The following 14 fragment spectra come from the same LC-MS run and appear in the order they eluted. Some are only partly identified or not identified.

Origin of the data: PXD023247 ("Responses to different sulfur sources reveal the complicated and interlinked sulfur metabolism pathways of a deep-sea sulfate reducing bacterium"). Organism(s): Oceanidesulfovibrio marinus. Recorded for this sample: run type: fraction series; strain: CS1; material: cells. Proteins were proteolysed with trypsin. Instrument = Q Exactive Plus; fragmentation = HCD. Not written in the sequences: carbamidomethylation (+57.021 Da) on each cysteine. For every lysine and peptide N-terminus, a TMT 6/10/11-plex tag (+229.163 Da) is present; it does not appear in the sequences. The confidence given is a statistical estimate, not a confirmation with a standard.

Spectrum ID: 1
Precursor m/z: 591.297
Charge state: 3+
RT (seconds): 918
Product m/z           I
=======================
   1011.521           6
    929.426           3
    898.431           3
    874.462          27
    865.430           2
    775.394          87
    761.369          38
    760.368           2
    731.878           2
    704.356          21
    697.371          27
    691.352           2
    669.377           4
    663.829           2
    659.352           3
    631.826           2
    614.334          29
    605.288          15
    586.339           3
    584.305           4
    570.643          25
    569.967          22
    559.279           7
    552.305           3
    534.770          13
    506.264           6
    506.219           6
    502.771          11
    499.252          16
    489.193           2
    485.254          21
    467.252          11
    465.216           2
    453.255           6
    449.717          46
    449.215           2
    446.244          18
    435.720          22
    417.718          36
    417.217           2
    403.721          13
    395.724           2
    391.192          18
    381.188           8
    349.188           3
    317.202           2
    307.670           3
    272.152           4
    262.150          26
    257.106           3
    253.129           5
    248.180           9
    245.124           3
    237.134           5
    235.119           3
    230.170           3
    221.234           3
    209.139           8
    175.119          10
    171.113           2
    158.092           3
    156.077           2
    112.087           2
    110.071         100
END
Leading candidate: SEPAM(ox)HVAVVDESR (high, 90%)
PTMs: oxidation on M5
Neutral mass: 1770.869 Da
Marked peaks:
175.119: y1+
262.150: y2+
391.192: y3+
506.219: y4+
605.288: y5+
704.356: y6+
775.394: y7+
874.462: y8+
1011.521: y9+
506.264: y9++
663.829: y12++
317.202: b1+
446.244: b2+
614.334: b4+
761.369: b5+
898.431: b6+
449.717: b6++
499.252: b7++
534.770: b8++
584.305: b9++
691.352: b11++
158.092: y1-NH3+
245.124: y2-NH3+
489.193: y4-NH3+
631.826: y12-CH4SO++
697.371: b5-CH4SO+
586.339: a4+
569.967: precursor-CH4SO+++
171.113: internal-VA
209.139: internal-HV-CO
237.134: internal-HV
110.071: H immonium
112.087: R-NH3 immonium
230.170: intact tag

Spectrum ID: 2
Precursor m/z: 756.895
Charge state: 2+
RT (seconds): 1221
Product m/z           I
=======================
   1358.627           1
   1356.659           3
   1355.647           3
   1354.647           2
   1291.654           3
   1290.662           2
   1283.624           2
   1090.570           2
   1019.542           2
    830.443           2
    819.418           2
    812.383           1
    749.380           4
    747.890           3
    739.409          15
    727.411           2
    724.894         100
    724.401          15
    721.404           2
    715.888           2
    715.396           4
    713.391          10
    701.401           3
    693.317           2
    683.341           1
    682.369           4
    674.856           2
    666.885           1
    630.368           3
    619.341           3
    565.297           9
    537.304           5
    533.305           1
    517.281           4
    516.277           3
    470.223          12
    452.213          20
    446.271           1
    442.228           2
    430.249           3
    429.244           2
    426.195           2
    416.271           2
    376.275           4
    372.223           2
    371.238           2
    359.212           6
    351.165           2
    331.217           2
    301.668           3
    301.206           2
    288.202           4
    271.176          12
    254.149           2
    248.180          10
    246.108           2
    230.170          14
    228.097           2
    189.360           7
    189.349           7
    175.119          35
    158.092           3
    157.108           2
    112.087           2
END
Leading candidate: EASLAECM(ox)K (high, 90%)
PTMs: oxidation on M8
Neutral mass: 1511.775 Da
Marked peaks:
376.275: y1+
683.341: y3+
812.383: y4+
359.212: b1+
430.249: b2+
517.281: b3+
630.368: b4+
701.401: b5+
830.443: b6+
619.341: y3-CH4SO+
819.418: y5-CH4SO+
1019.542: y7-CH4SO+
1090.570: y8-CH4SO+
331.217: a1+
724.894: precursor-CH4SO++
747.890: precursor-H2O++
230.170: intact tag

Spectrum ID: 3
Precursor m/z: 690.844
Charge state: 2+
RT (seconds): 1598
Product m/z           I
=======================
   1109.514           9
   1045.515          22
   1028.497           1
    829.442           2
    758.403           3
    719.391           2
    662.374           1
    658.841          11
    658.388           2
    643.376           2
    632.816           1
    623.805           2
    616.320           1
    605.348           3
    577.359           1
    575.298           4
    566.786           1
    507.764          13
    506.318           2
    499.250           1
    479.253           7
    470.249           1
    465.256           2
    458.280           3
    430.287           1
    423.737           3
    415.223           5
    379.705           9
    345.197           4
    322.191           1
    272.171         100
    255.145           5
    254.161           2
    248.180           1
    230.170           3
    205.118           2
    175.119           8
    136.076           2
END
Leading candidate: DLFNM(ox)QDPR (very high, 99%)
PTMs: oxidation on M5
Neutral mass: 1379.673 Da
Marked peaks:
175.119: y1+
272.171: y2+
345.197: b1+
458.280: b2+
605.348: b3+
719.391: b4+
1109.514: b7+
254.161: y2-H2O+
255.145: y2-NH3+
1045.515: b7-CH4SO+
430.287: a2+
577.359: a3+
658.841: precursor-CH4SO++
230.170: intact tag

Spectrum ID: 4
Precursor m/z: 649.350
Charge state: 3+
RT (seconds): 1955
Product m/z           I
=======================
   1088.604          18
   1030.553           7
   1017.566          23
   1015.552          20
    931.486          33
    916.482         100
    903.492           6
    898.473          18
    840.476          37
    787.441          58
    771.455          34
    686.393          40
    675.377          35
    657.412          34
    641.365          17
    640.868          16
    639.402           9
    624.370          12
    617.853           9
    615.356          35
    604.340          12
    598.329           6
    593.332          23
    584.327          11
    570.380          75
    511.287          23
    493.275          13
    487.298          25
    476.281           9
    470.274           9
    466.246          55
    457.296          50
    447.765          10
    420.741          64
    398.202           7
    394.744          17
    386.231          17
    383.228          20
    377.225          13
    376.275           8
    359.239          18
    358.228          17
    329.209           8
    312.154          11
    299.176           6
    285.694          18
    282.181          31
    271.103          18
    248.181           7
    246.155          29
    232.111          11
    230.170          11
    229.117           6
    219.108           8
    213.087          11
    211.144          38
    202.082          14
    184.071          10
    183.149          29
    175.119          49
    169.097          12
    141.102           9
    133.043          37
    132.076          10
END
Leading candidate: QVLSNCVETAQQLAR (very high, 99%)
PTMs: only the fixed ones
Neutral mass: 1945.028 Da
Marked peaks:
175.119: y1+
246.155: y2+
359.239: y3+
487.298: y4+
615.356: y5+
686.393: y6+
787.441: y7+
916.482: y8+
1015.552: y9+
358.228: b1+
457.296: b2+
570.380: b3+
657.412: b4+
771.455: b5+
931.486: b6+
1030.553: b7+
470.274: y4-NH3+
598.329: y5-NH3+
898.473: y8-H2O+
639.402: b4-H2O+
903.492: a6+
184.071: internal-SN-H2O
202.082: internal-SN
229.117: internal-VE
133.043: C(cam) immonium
230.170: intact tag

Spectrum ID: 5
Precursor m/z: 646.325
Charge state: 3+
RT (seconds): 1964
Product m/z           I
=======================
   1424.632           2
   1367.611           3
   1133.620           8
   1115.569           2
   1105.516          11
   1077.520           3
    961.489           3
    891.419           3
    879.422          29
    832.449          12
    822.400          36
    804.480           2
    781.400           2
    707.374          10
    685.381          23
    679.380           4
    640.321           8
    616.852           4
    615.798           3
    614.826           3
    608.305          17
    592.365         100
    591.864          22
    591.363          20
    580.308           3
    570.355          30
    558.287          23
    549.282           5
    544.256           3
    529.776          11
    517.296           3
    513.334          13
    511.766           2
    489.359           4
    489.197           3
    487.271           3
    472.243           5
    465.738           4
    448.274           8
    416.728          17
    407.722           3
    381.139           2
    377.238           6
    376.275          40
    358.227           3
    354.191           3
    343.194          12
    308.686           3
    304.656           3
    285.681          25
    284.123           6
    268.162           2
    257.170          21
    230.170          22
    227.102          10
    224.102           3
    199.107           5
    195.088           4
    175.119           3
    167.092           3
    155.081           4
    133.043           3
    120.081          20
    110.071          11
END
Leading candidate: FACVDGPEFDGHK (very high, 99%)
PTMs: only the fixed ones
Neutral mass: 1935.953 Da
Marked peaks:
376.275: y1+
513.334: y2+
257.170: y2++
570.355: y3+
285.681: y3++
685.381: y4+
343.194: y4++
832.449: y5+
416.728: y5++
961.489: y6+
529.776: y7++
1115.569: y8+
558.287: y8++
615.798: y9++
377.238: b1+
448.274: b2+
608.305: b3+
707.374: b4+
822.400: b5+
879.422: b6+
1105.516: b8+
1367.611: b10+
1424.632: b11+
407.722: y5-H2O++
472.243: y6-H2O++
549.282: y8-H2O++
580.308: a3+
679.380: a4+
1077.520: a8+
640.321: precursor-H2O+++
155.081: internal-GP
167.092: internal-GH-CO
195.088: internal-GH
199.107: internal-PE-CO
227.102: internal-PE
284.123: internal-GPE
489.197: internal-PEFD
110.071: H immonium
120.081: F immonium
133.043: C(cam) immonium
230.170: intact tag

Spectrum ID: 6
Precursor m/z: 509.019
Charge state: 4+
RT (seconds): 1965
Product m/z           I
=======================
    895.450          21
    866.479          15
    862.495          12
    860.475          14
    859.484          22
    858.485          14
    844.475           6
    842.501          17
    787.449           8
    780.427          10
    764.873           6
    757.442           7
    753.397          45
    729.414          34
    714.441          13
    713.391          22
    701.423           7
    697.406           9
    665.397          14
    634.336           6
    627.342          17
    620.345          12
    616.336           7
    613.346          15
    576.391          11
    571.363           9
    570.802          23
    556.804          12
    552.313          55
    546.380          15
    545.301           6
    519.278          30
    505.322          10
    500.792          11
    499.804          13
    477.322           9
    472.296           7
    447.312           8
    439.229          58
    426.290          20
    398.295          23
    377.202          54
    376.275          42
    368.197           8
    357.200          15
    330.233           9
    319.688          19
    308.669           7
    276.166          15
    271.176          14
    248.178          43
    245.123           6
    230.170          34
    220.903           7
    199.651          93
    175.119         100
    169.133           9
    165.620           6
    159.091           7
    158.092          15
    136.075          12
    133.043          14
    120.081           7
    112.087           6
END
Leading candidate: GDGWERPILCDEK (high, 90%)
PTMs: only the fixed ones
Neutral mass: 2032.047 Da
Marked peaks:
376.275: y1+
505.322: y2+
620.345: y3+
570.802: b8++
627.342: b9++
764.873: b11++
112.087: R-NH3 immonium
133.043: C(cam) immonium
159.091: W immonium
230.170: intact tag

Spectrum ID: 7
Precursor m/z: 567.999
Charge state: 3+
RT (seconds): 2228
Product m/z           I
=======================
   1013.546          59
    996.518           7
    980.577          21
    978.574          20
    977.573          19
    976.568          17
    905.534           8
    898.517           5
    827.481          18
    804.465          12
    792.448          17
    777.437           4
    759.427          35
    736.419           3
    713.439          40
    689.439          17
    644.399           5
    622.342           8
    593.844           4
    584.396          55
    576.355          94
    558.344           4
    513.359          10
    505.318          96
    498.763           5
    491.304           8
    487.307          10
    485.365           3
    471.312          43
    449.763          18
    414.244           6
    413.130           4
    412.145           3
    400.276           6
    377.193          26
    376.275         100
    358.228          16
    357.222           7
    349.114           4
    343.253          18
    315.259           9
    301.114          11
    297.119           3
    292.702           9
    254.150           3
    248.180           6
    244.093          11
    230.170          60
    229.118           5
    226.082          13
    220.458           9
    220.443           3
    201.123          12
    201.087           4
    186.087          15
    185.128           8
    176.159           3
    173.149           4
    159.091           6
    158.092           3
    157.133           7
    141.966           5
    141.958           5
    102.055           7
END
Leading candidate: QLLENADLAEK (very high, 99%)
PTMs: only the fixed ones
Neutral mass: 1700.975 Da
Marked peaks:
376.275: y1+
505.318: y2+
576.355: y3+
689.439: y4+
804.465: y5+
358.228: b1+
471.312: b2+
584.396: b3+
713.439: b4+
827.481: b5+
898.517: b6+
1013.546: b7+
487.307: y2-H2O+
558.344: y3-H2O+
996.518: b7-NH3+
157.133: internal-LA-CO
158.092: internal-NA-CO
185.128: internal-LA
186.087: internal-NA
201.087: internal-AE
201.123: internal-DL-CO
226.082: internal-EN-H2O
229.118: internal-DL
244.093: internal-EN
301.114: internal-NAD
102.055: E immonium
230.170: intact tag

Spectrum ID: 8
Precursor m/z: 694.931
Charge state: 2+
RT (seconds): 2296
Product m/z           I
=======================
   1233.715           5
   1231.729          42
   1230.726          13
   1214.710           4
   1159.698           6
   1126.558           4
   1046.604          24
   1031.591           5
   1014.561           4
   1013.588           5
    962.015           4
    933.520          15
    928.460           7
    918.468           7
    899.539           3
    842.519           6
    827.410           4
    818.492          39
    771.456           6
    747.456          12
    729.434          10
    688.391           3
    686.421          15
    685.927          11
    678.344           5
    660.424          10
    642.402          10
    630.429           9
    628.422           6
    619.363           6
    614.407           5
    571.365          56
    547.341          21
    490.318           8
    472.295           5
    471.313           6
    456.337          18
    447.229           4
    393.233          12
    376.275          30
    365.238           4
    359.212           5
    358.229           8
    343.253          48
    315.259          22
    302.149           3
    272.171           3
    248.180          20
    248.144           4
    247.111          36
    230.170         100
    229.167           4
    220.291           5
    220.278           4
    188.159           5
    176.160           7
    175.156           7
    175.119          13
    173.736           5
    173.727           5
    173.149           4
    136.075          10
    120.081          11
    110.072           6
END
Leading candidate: ILDASLGNK (very high, 99%)
PTMs: only the fixed ones
Neutral mass: 1387.847 Da
Marked peaks:
376.275: y1+
490.318: y2+
547.341: y3+
660.424: y4+
747.456: y5+
818.492: y6+
933.520: y7+
1046.604: y8+
343.253: b1+
456.337: b2+
571.365: b3+
642.402: b4+
729.434: b5+
842.519: b6+
899.539: b7+
1013.588: b8+
315.259: a1+
614.407: a4+
685.927: precursor-H2O++
686.421: precursor-NH3++
230.170: intact tag

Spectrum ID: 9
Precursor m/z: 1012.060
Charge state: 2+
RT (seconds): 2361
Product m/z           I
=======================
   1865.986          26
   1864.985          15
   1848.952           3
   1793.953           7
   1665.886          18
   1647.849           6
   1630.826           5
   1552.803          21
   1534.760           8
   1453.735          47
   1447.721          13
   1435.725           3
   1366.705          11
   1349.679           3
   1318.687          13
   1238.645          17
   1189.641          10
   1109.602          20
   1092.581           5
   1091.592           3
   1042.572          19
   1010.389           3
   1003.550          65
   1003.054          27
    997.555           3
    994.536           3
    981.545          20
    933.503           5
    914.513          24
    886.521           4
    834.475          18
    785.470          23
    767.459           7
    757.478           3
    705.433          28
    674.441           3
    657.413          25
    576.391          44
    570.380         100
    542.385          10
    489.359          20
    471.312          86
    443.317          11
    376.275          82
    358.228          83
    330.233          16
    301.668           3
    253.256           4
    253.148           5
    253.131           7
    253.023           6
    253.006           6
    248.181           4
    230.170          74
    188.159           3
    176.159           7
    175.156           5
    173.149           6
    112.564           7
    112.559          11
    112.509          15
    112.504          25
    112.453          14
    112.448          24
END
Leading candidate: QLVSQEQFEESLK (very high, 99%)
PTMs: only the fixed ones
Neutral mass: 2022.105 Da
Marked peaks:
376.275: y1+
489.359: y2+
576.391: y3+
705.433: y4+
834.475: y5+
981.545: y6+
1109.602: y7+
1238.645: y8+
1366.705: y9+
1453.735: y10+
1552.803: y11+
1665.886: y12+
358.228: b1+
471.312: b2+
570.380: b3+
657.413: b4+
785.470: b5+
914.513: b6+
1042.572: b7+
1189.641: b8+
1318.687: b9+
1447.721: b10+
1534.760: b11+
1647.849: b12+
1091.592: y7-H2O+
1092.581: y7-NH3+
1349.679: y9-NH3+
1435.725: y10-H2O+
767.459: b5-H2O+
1630.826: b12-NH3+
330.233: a1+
443.317: a2+
542.385: a3+
757.478: a5+
886.521: a6+
1003.054: precursor-H2O++
1003.550: precursor-NH3++
230.170: intact tag

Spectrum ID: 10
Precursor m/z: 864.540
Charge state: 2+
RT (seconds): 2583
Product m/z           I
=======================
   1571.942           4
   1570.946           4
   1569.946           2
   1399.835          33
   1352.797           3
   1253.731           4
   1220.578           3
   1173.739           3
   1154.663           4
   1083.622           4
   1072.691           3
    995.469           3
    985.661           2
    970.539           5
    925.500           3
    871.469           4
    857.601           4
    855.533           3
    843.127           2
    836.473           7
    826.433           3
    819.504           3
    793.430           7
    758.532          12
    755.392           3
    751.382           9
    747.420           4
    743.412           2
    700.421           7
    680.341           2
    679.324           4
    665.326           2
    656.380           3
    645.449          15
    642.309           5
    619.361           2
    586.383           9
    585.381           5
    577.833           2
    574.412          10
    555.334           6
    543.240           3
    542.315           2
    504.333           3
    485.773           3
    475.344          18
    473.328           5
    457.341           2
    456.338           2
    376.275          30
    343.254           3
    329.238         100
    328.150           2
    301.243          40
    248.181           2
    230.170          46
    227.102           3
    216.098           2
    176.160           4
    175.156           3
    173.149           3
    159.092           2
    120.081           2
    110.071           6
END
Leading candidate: VPETSQVIAVVK (very high, 99%)
PTMs: only the fixed ones
Neutral mass: 1727.065 Da
Marked peaks:
376.275: y1+
475.344: y2+
574.412: y3+
645.449: y4+
758.532: y5+
857.601: y6+
985.661: y7+
1072.691: y8+
1173.739: y9+
1399.835: y11+
700.421: y11++
329.238: b1+
555.334: b3+
656.380: b4+
743.412: b5+
871.469: b6+
970.539: b7+
1083.622: b8+
1154.663: b9+
1253.731: b10+
1352.797: b11+
301.243: a1+
855.533: precursor-H2O++
216.098: internal-SQ
227.102: internal-PE
328.150: internal-PET
543.240: internal-PETSQ
642.309: internal-PETSQV
230.170: intact tag

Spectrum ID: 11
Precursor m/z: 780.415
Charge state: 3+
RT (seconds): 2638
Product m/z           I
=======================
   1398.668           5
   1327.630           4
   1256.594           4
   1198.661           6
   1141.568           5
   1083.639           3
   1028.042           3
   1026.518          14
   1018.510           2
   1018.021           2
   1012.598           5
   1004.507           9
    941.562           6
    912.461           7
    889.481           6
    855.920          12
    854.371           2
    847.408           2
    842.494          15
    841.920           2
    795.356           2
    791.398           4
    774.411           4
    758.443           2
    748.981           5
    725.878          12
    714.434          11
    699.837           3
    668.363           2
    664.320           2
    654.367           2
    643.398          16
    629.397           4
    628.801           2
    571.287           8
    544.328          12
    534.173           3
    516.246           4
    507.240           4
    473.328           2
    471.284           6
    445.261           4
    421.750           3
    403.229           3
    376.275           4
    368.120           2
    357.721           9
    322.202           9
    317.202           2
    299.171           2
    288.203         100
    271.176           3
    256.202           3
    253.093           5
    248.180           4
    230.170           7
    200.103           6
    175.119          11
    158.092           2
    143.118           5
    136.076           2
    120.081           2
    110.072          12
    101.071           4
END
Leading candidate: SQVVAQVAADHDMELIDIR (very high, 99%)
PTMs: only the fixed ones
Neutral mass: 2338.223 Da
Marked peaks:
175.119: y1+
288.203: y2+
403.229: y3+
629.397: y5+
758.443: y6+
889.481: y7+
1004.507: y8+
1141.568: y9+
571.287: y9++
1256.594: y10+
628.801: y10++
1327.630: y11+
664.320: y11++
1398.668: y12+
699.837: y12++
317.202: b1+
445.261: b2+
544.328: b3+
643.398: b4+
714.434: b5+
842.494: b6+
941.562: b7+
1012.598: b8+
1083.639: b9+
1198.661: b10+
668.363: b11++
725.878: b12++
791.398: b13++
855.920: b14++
912.461: b15++
1026.518: b17++
158.092: y1-NH3+
271.176: y2-NH3+
847.408: b14-NH3++
774.411: precursor-H2O+++
200.103: internal-AQ
253.093: internal-DH
299.171: internal-VAQ
368.120: internal-DHD
101.071: Q immonium
110.072: H immonium
230.170: intact tag

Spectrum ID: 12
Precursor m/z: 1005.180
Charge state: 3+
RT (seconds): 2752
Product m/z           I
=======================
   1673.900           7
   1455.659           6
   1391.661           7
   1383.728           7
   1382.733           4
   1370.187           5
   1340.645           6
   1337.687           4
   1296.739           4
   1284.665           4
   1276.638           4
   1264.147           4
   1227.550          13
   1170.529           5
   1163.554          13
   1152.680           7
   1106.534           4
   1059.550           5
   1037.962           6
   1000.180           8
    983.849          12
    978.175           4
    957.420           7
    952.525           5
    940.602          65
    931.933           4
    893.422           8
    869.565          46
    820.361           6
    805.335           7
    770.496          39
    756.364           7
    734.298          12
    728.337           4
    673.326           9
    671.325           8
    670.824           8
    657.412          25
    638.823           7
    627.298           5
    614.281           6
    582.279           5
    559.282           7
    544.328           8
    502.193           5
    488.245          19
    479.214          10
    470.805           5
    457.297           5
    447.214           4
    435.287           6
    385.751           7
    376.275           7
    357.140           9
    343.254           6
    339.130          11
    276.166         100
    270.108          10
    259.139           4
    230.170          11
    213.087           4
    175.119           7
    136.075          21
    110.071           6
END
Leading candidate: LNSIIVAPDGSYVDIGGGVHM(ox)NAPDTR (very high, 99%)
PTMs: oxidation on M21
Neutral mass: 3012.518 Da
Marked peaks:
175.119: y1+
276.166: y2+
488.245: y4+
559.282: y5+
673.326: y6+
820.361: y7+
957.420: y8+
479.214: y8++
1170.529: y11+
1227.550: y12+
614.281: y12++
1340.645: y13+
670.824: y13++
1455.659: y14+
728.337: y14++
343.254: b1+
457.297: b2+
544.328: b3+
657.412: b4+
770.496: b5+
869.565: b6+
940.602: b7+
1152.680: b9+
1296.739: b11+
1673.900: b14+
259.139: y2-NH3+
756.364: y7-CH4SO+
893.422: y8-CH4SO+
447.214: y8-CH4SO++
1106.534: y11-CH4SO+
1163.554: y12-CH4SO+
582.279: y12-CH4SO++
1276.638: y13-CH4SO+
638.823: y13-CH4SO++
1391.661: y14-CH4SO+
983.849: precursor-CH4SO+++
213.087: internal-PD
270.108: internal-PDG
357.140: internal-PDGS
110.071: H immonium
136.075: Y immonium
230.170: intact tag
671.325: y13++ isotope

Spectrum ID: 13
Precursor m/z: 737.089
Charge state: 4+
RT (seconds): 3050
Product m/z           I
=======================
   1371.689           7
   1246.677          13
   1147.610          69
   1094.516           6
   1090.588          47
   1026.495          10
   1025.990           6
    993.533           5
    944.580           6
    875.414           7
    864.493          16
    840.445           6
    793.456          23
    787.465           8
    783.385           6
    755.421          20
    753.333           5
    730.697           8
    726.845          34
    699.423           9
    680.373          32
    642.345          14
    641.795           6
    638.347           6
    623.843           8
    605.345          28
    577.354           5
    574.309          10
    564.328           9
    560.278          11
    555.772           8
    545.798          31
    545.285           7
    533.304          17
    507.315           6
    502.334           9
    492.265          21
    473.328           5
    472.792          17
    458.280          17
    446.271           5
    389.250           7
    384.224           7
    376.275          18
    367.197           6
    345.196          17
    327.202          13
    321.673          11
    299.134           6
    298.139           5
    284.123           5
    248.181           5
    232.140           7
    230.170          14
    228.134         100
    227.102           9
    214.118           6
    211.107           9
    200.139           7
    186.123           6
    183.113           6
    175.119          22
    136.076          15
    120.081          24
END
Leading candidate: AM(ox)ESDWTCDHGPYSEFGDLLTLR (low, 60%)
Neutral mass: 2944.327 Da
Marked peaks:
175.119: y1+
389.250: y3+
502.334: y4+
787.465: y7+
186.123: y3-H2O++
120.081: F immonium
136.076: Y immonium
230.170: intact tag

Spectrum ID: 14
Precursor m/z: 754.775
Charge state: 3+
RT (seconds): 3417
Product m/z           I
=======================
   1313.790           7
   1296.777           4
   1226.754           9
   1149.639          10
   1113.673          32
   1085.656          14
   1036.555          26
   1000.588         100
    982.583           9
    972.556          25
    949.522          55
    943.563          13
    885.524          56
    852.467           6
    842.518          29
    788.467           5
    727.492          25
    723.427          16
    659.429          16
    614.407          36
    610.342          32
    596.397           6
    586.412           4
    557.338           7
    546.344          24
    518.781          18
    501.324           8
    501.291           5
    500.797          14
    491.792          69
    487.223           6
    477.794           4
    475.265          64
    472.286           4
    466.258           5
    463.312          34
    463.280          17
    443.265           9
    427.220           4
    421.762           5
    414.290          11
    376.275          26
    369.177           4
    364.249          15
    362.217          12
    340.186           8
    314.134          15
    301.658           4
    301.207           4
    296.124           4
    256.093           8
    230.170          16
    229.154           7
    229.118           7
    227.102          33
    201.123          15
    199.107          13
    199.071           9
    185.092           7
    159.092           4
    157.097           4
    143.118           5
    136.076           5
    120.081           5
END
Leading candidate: ALSLLDTGILSPEIM(ox)SK (very high, 99%)
PTMs: oxidation on M15
Neutral mass: 2261.303 Da
Marked peaks:
376.275: y1+
463.312: y2+
610.342: y3+
723.427: y4+
362.217: y4++
852.467: y5+
949.522: y6+
475.265: y6++
1036.555: y7+
518.781: y7++
1149.639: y8+
301.207: b1+
414.290: b2+
501.324: b3+
614.407: b4+
727.492: b5+
842.518: b6+
943.563: b7+
1000.588: b8+
1113.673: b9+
1226.754: b10+
1313.790: b11+
546.344: y3-CH4SO+
659.429: y4-CH4SO+
788.467: y5-CH4SO+
885.524: y6-CH4SO+
443.265: y6-CH4SO++
466.258: y6-H2O++
972.556: y16-H2O++
596.397: b4-H2O+
982.583: b8-H2O+
586.412: a4+
157.097: internal-SP-CO
185.092: internal-SP
199.107: internal-PE-CO
201.123: internal-LS
227.102: internal-PE
229.118: internal-LD
296.124: internal-SPE-H2O
314.134: internal-SPE
340.186: internal-PEI
427.220: internal-LSPE
487.223: internal-PEIM(ox)
230.170: intact tag